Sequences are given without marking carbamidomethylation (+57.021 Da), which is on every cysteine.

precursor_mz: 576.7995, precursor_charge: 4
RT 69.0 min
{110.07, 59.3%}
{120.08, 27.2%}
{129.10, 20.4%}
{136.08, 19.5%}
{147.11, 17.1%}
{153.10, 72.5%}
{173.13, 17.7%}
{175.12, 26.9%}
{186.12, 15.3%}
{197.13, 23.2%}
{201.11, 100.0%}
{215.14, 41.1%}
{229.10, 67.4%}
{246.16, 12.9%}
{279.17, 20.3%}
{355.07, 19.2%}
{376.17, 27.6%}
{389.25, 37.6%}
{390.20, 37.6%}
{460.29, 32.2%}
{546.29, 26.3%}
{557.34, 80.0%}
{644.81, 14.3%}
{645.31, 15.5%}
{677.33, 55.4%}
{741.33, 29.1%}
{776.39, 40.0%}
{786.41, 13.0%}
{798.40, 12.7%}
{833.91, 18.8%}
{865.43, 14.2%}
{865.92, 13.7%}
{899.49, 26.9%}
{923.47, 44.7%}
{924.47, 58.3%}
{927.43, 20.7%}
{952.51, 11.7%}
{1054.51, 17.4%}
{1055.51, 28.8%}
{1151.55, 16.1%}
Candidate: EIMDRNPELAHVLNDPATLR
Certainty: 90%
Modified residues: none; Molecular formula: C98H162N30O32S; Theoretical neutral mass: 2303.1692 Da; Share of listed intensity explained: 34%; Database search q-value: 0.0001; Measured neutral mass: 2303.169 Da
What each peak is: [(557.34, "y5"), (110.07, "imm. H"), (215.14, "a2"), (389.25, "y3"), (460.29, "y4"), (175.12, "y1"), (899.49, "y8"), (279.17, "y5(2+)"), (1151.55, "b10-H2O"), (645.31, "b11-H2O(2+) iso1"), (186.12, "y3-H2O(2+)"), (644.81, "b11-H2O(2+)"), (865.43, "b15-H2O(2+)"), (865.92, "b15-NH3(2+)"), (786.41, "y7")]

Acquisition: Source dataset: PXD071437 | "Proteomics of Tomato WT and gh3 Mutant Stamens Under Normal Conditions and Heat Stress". Taxonomy: Solanum lycopersicum. Sample conditions: strain: Micro-Tom; material: stamens from 10 mm floral buds. Enzyme used for proteolysis: trypsin. Note that the instrument was Q Exactive.